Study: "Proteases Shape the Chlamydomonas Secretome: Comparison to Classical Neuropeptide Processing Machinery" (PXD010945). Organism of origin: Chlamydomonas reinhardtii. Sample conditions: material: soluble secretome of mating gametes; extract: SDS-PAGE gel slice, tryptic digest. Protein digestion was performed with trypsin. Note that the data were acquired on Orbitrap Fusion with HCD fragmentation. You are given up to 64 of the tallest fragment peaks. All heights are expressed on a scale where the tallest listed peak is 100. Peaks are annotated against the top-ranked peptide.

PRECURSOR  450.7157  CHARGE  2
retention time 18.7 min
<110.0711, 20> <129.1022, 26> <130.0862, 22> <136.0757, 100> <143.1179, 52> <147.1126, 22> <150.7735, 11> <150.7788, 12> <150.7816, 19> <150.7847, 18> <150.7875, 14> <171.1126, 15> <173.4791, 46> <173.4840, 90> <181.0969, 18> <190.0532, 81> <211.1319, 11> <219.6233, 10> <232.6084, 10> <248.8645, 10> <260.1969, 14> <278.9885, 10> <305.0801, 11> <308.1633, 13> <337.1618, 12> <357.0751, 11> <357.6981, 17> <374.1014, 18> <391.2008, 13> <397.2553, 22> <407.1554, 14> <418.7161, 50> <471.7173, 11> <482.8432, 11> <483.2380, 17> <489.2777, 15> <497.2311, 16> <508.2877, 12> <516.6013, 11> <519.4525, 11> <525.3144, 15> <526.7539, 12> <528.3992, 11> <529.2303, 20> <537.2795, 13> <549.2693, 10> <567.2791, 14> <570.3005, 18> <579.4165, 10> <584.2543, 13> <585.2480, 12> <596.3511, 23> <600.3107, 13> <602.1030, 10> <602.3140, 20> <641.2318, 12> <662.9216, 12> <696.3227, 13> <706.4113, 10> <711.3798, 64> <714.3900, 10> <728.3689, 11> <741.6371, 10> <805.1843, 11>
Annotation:
y1: 147.1126
y2: 260.1969
y3: 397.2553
y4: 525.3144
y5: 596.3511
y6: 711.3798
b1: 190.0532
b2: 305.0801
b5: 641.2318
y1-H2O: 129.1022
y1-NH3: 130.0862
y4-NH3: 508.2877
precursor-CH4SO++: 418.7161
int(AQH): 337.1618
immonium H: 110.0711
Best hit: [Acetyl]-M[Oxidation]DAQHLK
Certainty: high
Calculated monoisotopic mass: 899.4171 Da | Precursor error: -0.3 ppm | Matched intensity: 32% | Bond coverage: 6 of 6 | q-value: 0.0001 | From protein: Uncharacterized protein (CHLRE_17g699600v5, A8IQL7) | Taxon: Chlamydomonas reinhardtii | Measured neutral mass: 899.417 Da | Residues whose order the peaks leave open: none